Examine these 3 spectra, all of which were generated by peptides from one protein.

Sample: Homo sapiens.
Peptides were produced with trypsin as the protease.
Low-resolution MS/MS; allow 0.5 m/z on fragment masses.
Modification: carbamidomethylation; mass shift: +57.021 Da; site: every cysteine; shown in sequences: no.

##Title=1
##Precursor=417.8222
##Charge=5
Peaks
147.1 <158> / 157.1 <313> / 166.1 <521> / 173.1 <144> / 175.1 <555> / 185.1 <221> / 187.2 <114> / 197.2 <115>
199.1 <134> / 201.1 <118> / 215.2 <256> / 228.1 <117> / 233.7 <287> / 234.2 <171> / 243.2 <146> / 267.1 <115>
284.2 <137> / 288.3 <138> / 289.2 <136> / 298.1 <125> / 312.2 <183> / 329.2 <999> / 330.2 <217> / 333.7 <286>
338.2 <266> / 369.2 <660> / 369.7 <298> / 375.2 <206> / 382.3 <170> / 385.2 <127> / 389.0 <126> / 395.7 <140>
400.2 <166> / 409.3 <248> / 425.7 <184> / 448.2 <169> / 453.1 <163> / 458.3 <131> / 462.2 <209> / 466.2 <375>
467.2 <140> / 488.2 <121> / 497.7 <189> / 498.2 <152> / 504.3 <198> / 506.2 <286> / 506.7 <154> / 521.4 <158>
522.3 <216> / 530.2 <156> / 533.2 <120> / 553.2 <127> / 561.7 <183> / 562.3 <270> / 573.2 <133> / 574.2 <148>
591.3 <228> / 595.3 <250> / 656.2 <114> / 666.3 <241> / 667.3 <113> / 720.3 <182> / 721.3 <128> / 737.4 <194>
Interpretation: INKLHSEGDQLLAAEHPGR
Confidence: 99%
Not ruled out: none close
Fragment annotation: 157.1: y1-H2O; 175.1: y1; 215.2: y2-NH3; 228.1: b2; 312.2: y3-NH3; 329.2: y3; 369.2: y7++; 448.2: y4-H2O; 466.2: y4; 467.2: y4 13C; 497.7: b9++ or b14+++; 595.3: y5; 666.3: y6; 667.3: y6 13C; 720.3: y7-NH3; 737.4: y7

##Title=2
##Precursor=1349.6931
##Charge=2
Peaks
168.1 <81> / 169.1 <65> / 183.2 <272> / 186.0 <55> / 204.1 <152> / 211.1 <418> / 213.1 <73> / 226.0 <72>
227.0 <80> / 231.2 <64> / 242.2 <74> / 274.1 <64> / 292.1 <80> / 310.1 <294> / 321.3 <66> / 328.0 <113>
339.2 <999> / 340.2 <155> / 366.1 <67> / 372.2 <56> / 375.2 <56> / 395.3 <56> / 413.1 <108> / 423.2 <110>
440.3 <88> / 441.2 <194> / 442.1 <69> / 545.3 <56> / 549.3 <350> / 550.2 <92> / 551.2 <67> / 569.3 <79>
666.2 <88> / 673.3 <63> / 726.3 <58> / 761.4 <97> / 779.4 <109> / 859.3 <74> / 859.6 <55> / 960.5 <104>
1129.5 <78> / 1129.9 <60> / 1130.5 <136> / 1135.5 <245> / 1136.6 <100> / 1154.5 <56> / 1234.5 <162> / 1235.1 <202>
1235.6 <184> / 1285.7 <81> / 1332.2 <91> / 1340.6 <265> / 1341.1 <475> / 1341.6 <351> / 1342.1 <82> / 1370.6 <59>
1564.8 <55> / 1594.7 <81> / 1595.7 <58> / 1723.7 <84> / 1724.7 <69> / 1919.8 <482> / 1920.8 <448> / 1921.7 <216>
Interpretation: ETPLKPIPVEALCDFEGEQGLISR
Confidence: 99%
Not ruled out: none close
Fragment annotation: 213.1: b2-H2O; 231.2: b2; 310.1: b3-H2O; 328.0: b3; 375.2: y3; 413.1: a4; 423.2: b4-H2O; 441.2: b4; 442.1: b4 13C; 545.3: y5; 569.3: b5; 666.2: b6; 673.3: y6; 761.4: b7-H2O; 779.4: b7; 859.3: y8; 960.5: y17++; 1129.5: y20++; 1135.5: y10; 1136.6: y10 13C; 1235.1: y22++; 1341.1: precursor-H2O++; 1341.6: precursor-NH3++; 1594.7: y14; 1595.7: y14 13C; 1723.7: y15; 1724.7: y15 13C; 1919.8: y17; 1920.8: y17 13C

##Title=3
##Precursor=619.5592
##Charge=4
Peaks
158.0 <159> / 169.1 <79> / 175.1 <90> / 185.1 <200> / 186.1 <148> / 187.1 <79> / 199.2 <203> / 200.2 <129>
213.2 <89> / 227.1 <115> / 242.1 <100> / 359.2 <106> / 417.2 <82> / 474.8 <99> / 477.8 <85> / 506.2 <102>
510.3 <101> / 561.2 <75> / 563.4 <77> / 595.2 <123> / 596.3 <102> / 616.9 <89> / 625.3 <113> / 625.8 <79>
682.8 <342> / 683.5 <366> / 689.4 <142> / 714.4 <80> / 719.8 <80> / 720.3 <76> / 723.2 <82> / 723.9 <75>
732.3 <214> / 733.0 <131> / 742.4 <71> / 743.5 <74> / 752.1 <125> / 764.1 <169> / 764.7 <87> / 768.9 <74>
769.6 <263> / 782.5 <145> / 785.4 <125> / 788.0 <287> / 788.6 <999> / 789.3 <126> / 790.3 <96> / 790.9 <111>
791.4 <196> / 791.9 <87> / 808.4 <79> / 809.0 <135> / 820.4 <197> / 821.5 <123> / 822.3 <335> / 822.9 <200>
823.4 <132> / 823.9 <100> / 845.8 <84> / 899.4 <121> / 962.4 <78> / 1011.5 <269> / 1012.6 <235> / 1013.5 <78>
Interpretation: NADQVEKNIVDTEAKMQSDLAR
Confidence: 99%
Not ruled out: none close
Fragment annotation: 169.1: b2-NH3; 175.1: y1; 359.2: y3; 510.3: b5-H2O or y9++; 561.2: y5; 625.3: y11++; 682.8: y12++; 689.4: y6; 732.3: y13++; 764.7: b14++; 785.4: b7; 788.0: y21+++; 788.6: y14++; 820.4: y7; 821.5: y7 13C; 845.8: y15++; 899.4: b8

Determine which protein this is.
Periplakin (PPL, O60437).